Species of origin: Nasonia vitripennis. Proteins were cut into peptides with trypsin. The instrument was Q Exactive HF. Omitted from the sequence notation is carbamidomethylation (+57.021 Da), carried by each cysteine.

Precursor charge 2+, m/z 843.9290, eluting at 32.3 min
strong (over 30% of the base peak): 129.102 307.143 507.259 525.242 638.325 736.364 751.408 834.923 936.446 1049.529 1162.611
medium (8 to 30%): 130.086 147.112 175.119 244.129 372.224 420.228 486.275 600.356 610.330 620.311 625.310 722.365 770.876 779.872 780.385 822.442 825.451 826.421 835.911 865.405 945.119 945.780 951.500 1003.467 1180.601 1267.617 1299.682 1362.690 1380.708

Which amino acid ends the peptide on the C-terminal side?
Lysine, i.e. K.

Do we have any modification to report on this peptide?
None to report.

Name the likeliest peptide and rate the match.
1. KDGSHILAETQSLCK: 0.99

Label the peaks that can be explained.
1049.529: y9; 307.143: y2; 936.446: y8; 638.325: b6; 129.102: y1-H2O; 834.923: parent-H2O++; 1162.611: y10; 525.242: b5; 507.259: y4; 736.364: y6; 751.408: b7; 1380.708: b13; 865.405: y7; 722.365: y13++; 147.112: y1; 610.330: a6; 779.872: y14++; 822.442: b8; 1180.601: b11; 1299.682: y11; 420.228: y3; 625.310: b12-H2O++; 770.876: b14++; 130.086: y1-NH3; 1267.617: b12; 244.129: b2; 1362.690: b13-H2O; 620.311: b6-H2O

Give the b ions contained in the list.
b2, b5, b6, b7, b8, b11, b12, b13 and b14.

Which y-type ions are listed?
y1, y2, y3, y4, y6, y7, y8, y9, y10, y11, y13 and y14.

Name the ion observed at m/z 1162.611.
m/z 1162.611 is labelled y10, which refers to the last 10 residues (ILAETQSLCK), charge 1+.

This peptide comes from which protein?
NADH-ubiquinone oxidoreductase 75 kDa subunit, mitochondrial (A0A7M7R297), residues 494 to 508; it is shared, with other genes numbering 3.